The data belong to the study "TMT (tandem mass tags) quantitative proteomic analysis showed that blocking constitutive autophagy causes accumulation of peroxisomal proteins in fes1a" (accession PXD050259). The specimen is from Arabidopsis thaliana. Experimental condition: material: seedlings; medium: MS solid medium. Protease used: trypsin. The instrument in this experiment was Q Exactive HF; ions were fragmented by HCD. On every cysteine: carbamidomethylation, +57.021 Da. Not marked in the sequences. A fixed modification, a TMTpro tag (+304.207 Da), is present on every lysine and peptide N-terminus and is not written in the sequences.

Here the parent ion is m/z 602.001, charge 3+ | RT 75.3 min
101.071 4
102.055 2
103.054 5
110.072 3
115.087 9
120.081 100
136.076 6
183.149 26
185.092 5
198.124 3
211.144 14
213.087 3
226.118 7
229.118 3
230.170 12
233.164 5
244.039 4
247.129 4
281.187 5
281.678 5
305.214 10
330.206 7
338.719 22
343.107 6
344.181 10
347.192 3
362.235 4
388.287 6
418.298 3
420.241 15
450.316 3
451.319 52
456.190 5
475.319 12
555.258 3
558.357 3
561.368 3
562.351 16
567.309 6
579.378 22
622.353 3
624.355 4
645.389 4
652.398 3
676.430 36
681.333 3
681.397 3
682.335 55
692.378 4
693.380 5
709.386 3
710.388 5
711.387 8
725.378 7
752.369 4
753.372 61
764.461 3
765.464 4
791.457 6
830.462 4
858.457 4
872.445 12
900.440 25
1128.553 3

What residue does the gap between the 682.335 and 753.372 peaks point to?
Difference 71.037, in line with alanine (A) (residue mass 71.037).

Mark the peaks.
451.319 is y1, 579.378 is y2, 676.430 is y3, 338.719 is y3^2+, 791.457 is y4, 420.241 is b1, 567.309 is b2, 682.335 is b3, 753.372 is b4, 900.440 is b5, 1128.553 is b7, 561.368 is y2-18, 562.351 is y2-17, 281.678 is y2-17^2+, 330.206 is y3-17^2+, 725.378 is a4, 872.445 is a5, 185.092 is internal-DP-28, 198.124 is internal-PQ-28, 213.087 is internal-DP, 226.118 is internal-PQ, 229.118 is internal-ID, 101.071 is imm(Q), 120.081 is imm(F), 305.214 is cleaved tag

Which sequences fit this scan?
1. DFDAFIDPQK, confident, 99%

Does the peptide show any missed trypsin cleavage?
Missed sites: 0.

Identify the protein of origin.
Phosphoribulokinase, chloroplastic (At1g32060, P25697), residues 226 to 235.

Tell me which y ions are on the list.
y1, y2, y3 and y4.

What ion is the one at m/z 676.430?
What appears at m/z 676.430 is y3, namely the last 3 residues (PQK), charge 1+.